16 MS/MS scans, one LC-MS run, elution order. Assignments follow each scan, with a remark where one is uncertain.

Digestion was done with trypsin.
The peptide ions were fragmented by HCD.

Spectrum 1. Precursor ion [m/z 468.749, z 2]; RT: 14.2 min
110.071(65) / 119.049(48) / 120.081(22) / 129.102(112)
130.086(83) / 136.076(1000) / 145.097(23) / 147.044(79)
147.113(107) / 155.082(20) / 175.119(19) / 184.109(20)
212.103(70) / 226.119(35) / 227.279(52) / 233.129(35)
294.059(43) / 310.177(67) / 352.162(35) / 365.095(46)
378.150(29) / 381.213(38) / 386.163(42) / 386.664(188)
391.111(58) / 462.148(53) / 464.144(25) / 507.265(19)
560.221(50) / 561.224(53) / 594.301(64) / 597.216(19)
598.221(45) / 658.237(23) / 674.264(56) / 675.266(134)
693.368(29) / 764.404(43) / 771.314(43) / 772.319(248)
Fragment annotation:
175.12 y1+
507.27 y4+
594.30 y5+
693.37 y6+
764.40 y7+
155.08 b2-H2O+
226.12 b3-H2O+
145.10 a2+
120.08 immonium F
Peptide call: ATAVSANFR (90%)
Modified residues: none
Calculated monoisotopic mass: 935.4825 Da
Matched intensity: 8%
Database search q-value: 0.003

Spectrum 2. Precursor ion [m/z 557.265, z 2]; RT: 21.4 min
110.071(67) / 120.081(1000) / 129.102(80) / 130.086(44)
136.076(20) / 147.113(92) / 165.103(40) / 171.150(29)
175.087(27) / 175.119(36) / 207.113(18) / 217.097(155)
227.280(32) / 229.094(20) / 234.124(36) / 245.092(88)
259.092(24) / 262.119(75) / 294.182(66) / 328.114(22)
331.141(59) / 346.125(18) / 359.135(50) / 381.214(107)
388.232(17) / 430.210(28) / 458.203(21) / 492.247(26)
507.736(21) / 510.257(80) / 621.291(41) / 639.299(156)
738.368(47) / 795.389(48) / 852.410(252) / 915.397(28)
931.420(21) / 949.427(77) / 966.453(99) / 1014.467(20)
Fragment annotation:
147.11 y1+
294.18 y2+
381.21 y3+
510.26 y4+
639.30 y5+
738.37 y6+
795.39 y7+
852.41 y8+
966.45 y9+
262.12 b2+
129.10 y1-H2O+
130.09 y1-NH3+
492.25 y4-H2O+
621.29 y5-H2O+
949.43 y9-NH3+
245.09 b2-NH3+
359.14 b4-NH3+
458.20 b5-NH3+
234.12 a2+
229.09 internal NGG
259.09 internal EE
328.11 internal EES-H2O
346.13 internal EES
120.08 immonium F
Peptide call: FNGGVEESFK (99%)
Modified residues: none
Calculated monoisotopic mass: 1112.5138 Da
Matched intensity: 81%
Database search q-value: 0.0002

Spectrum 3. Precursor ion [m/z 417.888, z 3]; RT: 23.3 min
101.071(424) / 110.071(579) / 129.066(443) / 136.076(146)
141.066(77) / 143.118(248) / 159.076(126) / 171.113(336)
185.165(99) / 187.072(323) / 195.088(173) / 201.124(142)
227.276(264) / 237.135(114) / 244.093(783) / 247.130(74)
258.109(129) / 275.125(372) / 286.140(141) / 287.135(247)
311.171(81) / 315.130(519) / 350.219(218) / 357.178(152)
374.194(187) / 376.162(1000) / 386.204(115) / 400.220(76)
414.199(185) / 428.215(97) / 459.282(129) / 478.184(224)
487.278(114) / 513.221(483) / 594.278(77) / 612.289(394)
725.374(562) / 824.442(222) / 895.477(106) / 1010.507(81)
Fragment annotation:
376.16 y3+
513.22 y4+
612.29 y5+
725.37 y6+
824.44 y7+
895.48 y8+
1010.51 y9+
171.11 b2+
357.18 b4+
428.22 b5+
143.12 a2+
400.22 a5+
101.07 internal GA-CO
129.07 internal GA
159.08 internal AD-CO
187.07 internal AD
195.09 internal HG
237.14 internal VH
244.09 internal GAD
247.13 internal HH-CO
258.11 internal ADA
275.13 internal HH
286.14 internal DAV
315.13 internal GADA
350.22 internal IVH
374.19 internal VHH
487.28 internal IVHH
110.07 immonium H
136.08 immonium Y
Peptide call: LGADAVIVHHGY (99%)
Modified residues: none
Calculated monoisotopic mass: 1250.6408 Da
Matched intensity: 84%
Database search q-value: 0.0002

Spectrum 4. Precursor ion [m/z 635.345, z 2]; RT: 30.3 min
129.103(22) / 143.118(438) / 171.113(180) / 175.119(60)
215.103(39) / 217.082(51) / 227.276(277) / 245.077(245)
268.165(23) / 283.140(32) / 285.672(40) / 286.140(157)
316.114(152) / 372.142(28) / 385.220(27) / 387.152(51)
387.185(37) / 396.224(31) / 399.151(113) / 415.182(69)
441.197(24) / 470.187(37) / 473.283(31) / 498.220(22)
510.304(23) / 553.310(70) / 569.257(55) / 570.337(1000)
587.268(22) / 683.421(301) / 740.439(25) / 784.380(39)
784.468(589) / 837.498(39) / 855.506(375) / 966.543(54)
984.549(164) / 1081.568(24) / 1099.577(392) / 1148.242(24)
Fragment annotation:
175.12 y1+
473.28 y4+
570.34 y5+
683.42 y6+
784.47 y7+
855.51 y8+
984.55 y9+
1099.58 y10+
171.11 b2+
286.14 b3+
415.18 b4+
587.27 b6+
385.22 y3-NH3+
553.31 y5-NH3+
837.50 y8-H2O+
966.54 y9-H2O+
1081.57 y10-H2O+
569.26 b6-H2O+
143.12 a2+
387.19 a4+
215.10 internal VD
217.08 internal DE-CO
245.08 internal DE
283.14 internal PAN
316.11 internal DEA
396.22 internal LPAN
Peptide call: AVDEATLPANLR (99%)
Modified residues: none
Calculated monoisotopic mass: 1268.6725 Da
Matched intensity: 86%
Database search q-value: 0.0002

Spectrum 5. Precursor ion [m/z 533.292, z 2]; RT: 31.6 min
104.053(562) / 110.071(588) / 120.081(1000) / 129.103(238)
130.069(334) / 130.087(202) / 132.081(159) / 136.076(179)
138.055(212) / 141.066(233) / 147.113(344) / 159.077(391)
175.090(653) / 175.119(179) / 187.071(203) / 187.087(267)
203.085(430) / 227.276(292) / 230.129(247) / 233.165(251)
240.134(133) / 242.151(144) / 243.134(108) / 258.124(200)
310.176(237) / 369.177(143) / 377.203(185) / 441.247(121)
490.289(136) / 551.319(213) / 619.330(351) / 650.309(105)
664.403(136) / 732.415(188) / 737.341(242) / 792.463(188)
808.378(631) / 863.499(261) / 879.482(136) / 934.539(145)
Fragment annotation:
147.11 y1+
310.18 y2+
551.32 y5+
664.40 y6+
792.46 y8+
863.50 y9+
934.54 y10+
203.09 b2+
129.10 y1-H2O+
130.09 y1-NH3+
175.09 a2+
242.15 internal GAI
104.05 immonium M
136.08 immonium Y
Peptide call: MAAGAIGALYK (99%)
Modified residues: none
Calculated monoisotopic mass: 1064.5689 Da
Matched intensity: 36%
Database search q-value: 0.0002

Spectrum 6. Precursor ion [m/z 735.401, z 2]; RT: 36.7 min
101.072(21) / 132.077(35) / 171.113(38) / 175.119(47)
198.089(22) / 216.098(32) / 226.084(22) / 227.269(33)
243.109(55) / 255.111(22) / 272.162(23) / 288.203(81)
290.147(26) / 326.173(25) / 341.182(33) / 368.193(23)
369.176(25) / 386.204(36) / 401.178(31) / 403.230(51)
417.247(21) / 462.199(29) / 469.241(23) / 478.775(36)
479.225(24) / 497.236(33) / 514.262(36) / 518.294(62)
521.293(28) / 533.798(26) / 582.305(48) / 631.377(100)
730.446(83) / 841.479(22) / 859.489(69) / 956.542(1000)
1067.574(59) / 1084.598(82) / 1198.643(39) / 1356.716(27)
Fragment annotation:
175.12 y1+
288.20 y2+
417.25 y3+
518.29 y4+
631.38 y5+
730.45 y6+
859.49 y7+
956.54 y8+
478.78 y8++
1084.60 y9+
1198.64 y10+
1356.72 y12+
171.11 b2+
272.16 b3+
386.20 b4+
514.26 b5+
841.48 y7-H2O+
1067.57 y9-NH3+
533.80 y9-H2O++
368.19 b4-H2O+
369.18 b4-NH3+
497.24 b5-NH3+
198.09 internal TN-H2O
216.10 internal TN
243.11 internal NQ
326.17 internal PEV
401.18 internal GTNQ
101.07 immonium Q
Peptide call: IGTNQPEVLTEIR (99%)
Modified residues: none
Calculated monoisotopic mass: 1468.7886 Da
Matched intensity: 85%
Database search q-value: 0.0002

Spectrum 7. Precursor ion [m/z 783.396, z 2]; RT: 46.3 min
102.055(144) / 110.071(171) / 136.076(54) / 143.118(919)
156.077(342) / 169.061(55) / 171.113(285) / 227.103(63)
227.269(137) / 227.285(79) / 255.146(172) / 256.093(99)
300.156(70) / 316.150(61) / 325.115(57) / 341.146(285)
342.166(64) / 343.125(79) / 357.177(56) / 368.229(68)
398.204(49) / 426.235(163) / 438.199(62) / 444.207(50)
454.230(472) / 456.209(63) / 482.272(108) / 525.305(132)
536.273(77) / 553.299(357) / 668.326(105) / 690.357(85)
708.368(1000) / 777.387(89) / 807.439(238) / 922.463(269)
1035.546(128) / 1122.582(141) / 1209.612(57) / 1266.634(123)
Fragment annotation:
156.08 y1+
255.15 y2+
368.23 y3+
482.27 y4+
708.37 y6+
807.44 y7+
922.46 y8+
1035.55 y9+
1122.58 y10+
1209.61 y11+
1266.63 y12+
171.11 b2+
300.16 b3+
357.18 b4+
444.21 b5+
690.36 y6-H2O+
143.12 a2+
227.10 internal PE
316.15 internal SLD
341.15 internal PEN
454.23 internal PENI
553.30 internal PENIV
102.06 immonium E
110.07 immonium H
Peptide call: GIEGSSLDVPENIVH (99%)
Modified residues: none
Calculated monoisotopic mass: 1564.7733 Da
Matched intensity: 81%
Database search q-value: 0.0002

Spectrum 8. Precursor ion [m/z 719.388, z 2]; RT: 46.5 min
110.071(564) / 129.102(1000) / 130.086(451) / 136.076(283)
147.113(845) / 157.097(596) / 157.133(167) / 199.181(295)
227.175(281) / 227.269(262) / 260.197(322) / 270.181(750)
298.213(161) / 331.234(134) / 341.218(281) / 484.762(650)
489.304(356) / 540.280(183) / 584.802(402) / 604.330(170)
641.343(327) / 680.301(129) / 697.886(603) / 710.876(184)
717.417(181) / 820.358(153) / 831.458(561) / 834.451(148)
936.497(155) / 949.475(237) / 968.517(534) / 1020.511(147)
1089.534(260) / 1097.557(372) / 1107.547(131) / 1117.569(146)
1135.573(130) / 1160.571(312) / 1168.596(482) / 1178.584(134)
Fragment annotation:
147.11 y1+
260.20 y2+
331.23 y3+
489.30 y5+
604.33 y6+
717.42 y7+
831.46 y8+
968.52 y9+
484.76 y9++
1097.56 y10+
1168.60 y11+
584.80 y11++
641.34 y12++
157.10 b1+
270.18 b2+
341.22 b3+
834.45 b7+
949.48 b8+
1020.51 b9+
1107.55 b10+
1178.58 b11+
130.09 y1-NH3+
540.28 y10-H2O++
1089.53 b10-H2O+
1160.57 b11-H2O+
129.10 a1+
710.88 precursor-NH3++
110.07 immonium H
Peptide call: [Carbamyl]-LLAEHNLDASAIK (45%) / [Carbamyl]-LLAEHNIDASAIK (45%)
Mass alone cannot separate the I and L versions.

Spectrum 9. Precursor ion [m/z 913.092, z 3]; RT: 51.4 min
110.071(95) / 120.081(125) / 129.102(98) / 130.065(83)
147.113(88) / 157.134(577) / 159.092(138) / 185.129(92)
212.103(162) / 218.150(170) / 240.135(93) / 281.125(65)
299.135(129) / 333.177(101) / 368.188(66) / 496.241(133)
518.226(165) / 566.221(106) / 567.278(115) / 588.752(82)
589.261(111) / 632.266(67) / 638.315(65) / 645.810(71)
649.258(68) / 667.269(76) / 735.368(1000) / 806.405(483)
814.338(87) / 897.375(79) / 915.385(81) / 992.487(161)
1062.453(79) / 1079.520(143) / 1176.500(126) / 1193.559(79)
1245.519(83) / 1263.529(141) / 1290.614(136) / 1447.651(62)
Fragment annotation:
147.11 y1+
218.15 y2+
333.18 y3+
496.24 y4+
567.28 y5+
638.32 y6+
735.37 y7+
368.19 y7++
806.41 y8+
992.49 y9+
1079.52 y10+
1193.56 y11+
1290.61 y12+
645.81 y12++
185.13 b2+
1447.65 b13+
129.10 y1-H2O+
157.13 a2+
212.10 internal PN
240.14 internal APA
281.13 internal NSP-H2O
299.14 internal NSP
518.23 internal PAAYD
566.22 internal PSDEH
589.26 internal PAAYDA
667.27 internal PSDEHT
110.07 immonium H
120.08 immonium F
159.09 immonium W
Peptide call: AIPSDEHTFTFNSPNSWAPAAYDAK (99%)
Modified residues: none
Calculated monoisotopic mass: 2736.2456 Da
Matched intensity: 83%
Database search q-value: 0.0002

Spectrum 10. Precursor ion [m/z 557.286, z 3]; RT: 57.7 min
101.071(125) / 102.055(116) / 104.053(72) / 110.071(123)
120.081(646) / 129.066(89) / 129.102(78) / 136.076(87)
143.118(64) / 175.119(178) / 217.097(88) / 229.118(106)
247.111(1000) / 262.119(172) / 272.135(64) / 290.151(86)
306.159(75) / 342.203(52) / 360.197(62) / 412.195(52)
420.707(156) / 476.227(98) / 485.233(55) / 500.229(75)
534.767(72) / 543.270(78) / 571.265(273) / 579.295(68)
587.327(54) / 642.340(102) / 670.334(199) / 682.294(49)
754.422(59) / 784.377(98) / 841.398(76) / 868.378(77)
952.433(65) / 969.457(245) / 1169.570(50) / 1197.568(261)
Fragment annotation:
247.11 y2+
360.20 y3+
272.14 b2+
500.23 b4+
571.27 b5+
670.33 b6+
784.38 b7+
841.40 b8+
969.46 b9+
485.23 b9++
534.77 b10++
1197.57 b11+
412.20 b8-H2O++
952.43 b9-NH3+
476.23 b9-H2O++
543.27 a5+
642.34 a6+
1169.57 a11+
229.12 internal VE
342.20 internal VEI
101.07 immonium Q
102.06 immonium E
104.05 immonium M
Peptide call: DRPMAVNGQVEILPM (99%)
Modified residues: none
Calculated monoisotopic mass: 1668.8327 Da
Matched intensity: 61%
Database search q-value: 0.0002

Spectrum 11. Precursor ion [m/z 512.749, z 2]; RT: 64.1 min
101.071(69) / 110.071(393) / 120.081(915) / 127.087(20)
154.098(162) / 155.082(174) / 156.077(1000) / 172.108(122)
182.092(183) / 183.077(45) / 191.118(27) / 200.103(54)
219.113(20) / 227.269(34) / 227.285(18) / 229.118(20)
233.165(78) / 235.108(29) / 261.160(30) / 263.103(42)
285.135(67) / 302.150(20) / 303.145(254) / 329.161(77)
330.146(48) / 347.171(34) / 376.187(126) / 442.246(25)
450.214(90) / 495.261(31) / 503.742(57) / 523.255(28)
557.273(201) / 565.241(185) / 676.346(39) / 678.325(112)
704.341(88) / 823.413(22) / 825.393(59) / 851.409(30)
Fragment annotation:
156.08 y1+
303.15 y2+
450.21 y3+
565.24 y4+
678.33 y5+
825.39 y6+
200.10 b2+
347.17 b3+
285.14 y2-H2O+
182.09 b2-H2O+
183.08 b2-NH3+
329.16 b3-H2O+
330.15 b3-NH3+
442.25 b4-H2O+
557.27 b5-H2O+
704.34 b6-H2O+
851.41 b7-H2O+
101.07 a1+
172.11 a2+
503.74 precursor-H2O++
191.12 internal AF-CO
219.11 internal AF
229.12 internal LD
233.17 internal FL-CO
235.11 internal DF-CO
261.16 internal FL
263.10 internal DF
376.19 internal FLD
523.26 internal FLDF
110.07 immonium H
120.08 immonium F
Peptide call: QAFLDFFH (99%)
Modified residues: none
Calculated monoisotopic mass: 1023.4814 Da
Matched intensity: 90%
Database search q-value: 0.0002

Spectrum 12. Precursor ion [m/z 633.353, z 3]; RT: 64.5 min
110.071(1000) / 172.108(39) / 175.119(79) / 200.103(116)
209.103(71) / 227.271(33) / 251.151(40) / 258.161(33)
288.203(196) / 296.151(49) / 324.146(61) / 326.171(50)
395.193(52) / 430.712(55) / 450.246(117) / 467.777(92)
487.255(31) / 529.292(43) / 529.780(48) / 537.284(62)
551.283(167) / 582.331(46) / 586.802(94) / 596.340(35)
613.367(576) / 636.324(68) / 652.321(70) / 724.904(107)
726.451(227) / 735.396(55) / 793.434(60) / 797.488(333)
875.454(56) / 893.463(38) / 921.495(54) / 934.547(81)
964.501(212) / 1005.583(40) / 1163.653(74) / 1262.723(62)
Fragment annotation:
175.12 y1+
288.20 y2+
613.37 y5+
726.45 y6+
797.49 y7+
934.55 y8+
467.78 y8++
1005.58 y9+
1163.65 y11+
582.33 y11++
1262.72 y12+
724.90 y13++
793.43 y14++
529.29 y14+++
200.10 b2+
450.25 b4+
636.32 b5+
735.40 b6+
893.46 b8+
964.50 b9+
551.28 b10++
586.80 b11++
596.34 y5-NH3+
875.45 b8-H2O+
172.11 a2+
209.10 internal AH
251.15 internal IH
296.15 internal HW-CO
324.15 internal HW
326.17 internal PVE
110.07 immonium H
Peptide call: [Carbamyl]-GVIHWVSAAHALPVEIR (85%)
Modified residues: carbamylation on the N-terminus
Calculated monoisotopic mass: 1897.0323 Da
Matched intensity: 91%
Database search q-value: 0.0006

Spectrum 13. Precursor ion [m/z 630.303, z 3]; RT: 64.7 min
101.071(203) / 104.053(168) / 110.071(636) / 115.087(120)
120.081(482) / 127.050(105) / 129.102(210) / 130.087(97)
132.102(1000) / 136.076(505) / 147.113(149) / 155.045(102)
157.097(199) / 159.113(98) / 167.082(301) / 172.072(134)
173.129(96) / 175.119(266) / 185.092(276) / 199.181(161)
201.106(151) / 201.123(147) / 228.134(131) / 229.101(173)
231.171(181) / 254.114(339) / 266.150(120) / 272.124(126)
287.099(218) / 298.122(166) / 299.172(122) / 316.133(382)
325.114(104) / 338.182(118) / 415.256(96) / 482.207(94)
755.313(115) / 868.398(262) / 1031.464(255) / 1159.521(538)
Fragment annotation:
132.10 y1+
231.17 y2+
415.26 y4+
172.07 b2+
287.10 b3+
755.31 b7+
868.40 b8+
1031.46 b9+
1159.52 b10+
155.05 b2-NH3+
157.10 internal SP-CO
167.08 internal SP-H2O
173.13 internal IS-CO
185.09 internal SP
201.11 internal PM-CO
201.12 internal IS
229.10 internal PM
254.11 internal SPS-H2O
272.12 internal SPS
298.12 internal PMS-H2O
316.13 internal PMS
338.18 internal ISH
101.07 immonium Q
104.05 immonium M
110.07 immonium H
136.08 immonium Y
Peptide call: GNDMISHLYQPMSPSVL (99%)
Modified residues: none
Calculated monoisotopic mass: 1887.8859 Da
Matched intensity: 75%
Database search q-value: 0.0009

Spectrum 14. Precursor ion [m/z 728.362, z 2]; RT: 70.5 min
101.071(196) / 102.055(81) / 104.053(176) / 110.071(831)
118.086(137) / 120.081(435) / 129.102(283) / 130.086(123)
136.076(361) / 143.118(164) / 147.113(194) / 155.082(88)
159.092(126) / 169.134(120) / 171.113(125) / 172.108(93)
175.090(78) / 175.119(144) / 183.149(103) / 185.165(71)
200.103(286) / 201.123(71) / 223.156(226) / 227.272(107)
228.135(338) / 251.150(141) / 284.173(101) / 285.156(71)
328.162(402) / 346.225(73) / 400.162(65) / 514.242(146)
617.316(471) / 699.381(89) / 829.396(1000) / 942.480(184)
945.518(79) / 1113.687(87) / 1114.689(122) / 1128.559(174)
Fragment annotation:
175.12 y1+
617.32 y5+
829.40 y7+
942.48 y8+
1128.56 y9+
200.10 b2+
328.16 b3+
514.24 b4+
172.11 a2+
101.07 immonium Q
159.09 immonium W
Peptide call: [Carbamyl]-GVQWIPDWGQAR (45%) / [Carbamyl]-GVQWLPDWGQAR (45%)
Mass alone cannot separate the I and L versions.

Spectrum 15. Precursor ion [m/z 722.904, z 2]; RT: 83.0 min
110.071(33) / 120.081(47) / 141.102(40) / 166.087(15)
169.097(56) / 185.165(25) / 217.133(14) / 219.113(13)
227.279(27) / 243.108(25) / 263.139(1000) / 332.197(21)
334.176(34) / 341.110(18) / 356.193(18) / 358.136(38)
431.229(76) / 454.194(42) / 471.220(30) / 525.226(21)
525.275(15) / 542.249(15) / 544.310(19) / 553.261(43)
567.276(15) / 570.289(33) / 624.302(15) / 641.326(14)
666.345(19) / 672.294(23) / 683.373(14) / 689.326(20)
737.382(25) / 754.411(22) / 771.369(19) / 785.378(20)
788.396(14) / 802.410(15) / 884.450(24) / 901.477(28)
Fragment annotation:
166.09 y1+
263.14 y2+
334.18 y3+
431.23 y4+
544.31 y5+
570.29 b6+
683.37 b7+
754.41 b8+
901.48 b9+
553.26 b6-NH3+
666.35 b7-NH3+
737.38 b8-NH3+
884.45 b9-NH3+
185.17 a2+
141.10 internal PA-CO
169.10 internal PA
219.11 internal AF
243.11 internal NGA
332.20 internal IAF
356.19 internal NGAI
358.14 internal DNGA
120.08 immonium F
Peptide call: LVDNGAIAFIPAPF (90%)
Modified residues: none
Calculated monoisotopic mass: 1443.7762 Da
Matched intensity: 82%
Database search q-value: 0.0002

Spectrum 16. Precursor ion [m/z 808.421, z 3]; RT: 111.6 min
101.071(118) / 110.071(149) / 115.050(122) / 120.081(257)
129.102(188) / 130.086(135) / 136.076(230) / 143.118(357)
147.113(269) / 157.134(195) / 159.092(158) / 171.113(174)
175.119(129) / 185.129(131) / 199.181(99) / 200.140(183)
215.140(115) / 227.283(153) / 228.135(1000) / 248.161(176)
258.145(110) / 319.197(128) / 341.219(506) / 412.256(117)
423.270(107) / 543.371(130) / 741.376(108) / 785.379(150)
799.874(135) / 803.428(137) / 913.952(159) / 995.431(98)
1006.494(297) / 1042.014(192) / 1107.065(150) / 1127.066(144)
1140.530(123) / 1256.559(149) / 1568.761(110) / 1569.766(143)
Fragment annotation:
147.11 y1+
803.43 y7+
1127.07 y22++
171.11 b2+
258.15 b3+
995.43 b10+
129.10 y1-H2O+
130.09 y1-NH3+
200.14 y2-H2O+
143.12 a2+
101.07 immonium Q
Peptide call: AVSEATAEVDVISAAALSEQQLAK and a sodium ion in place of a proton (+21.982 Da), position not fixed by the fragments (40%)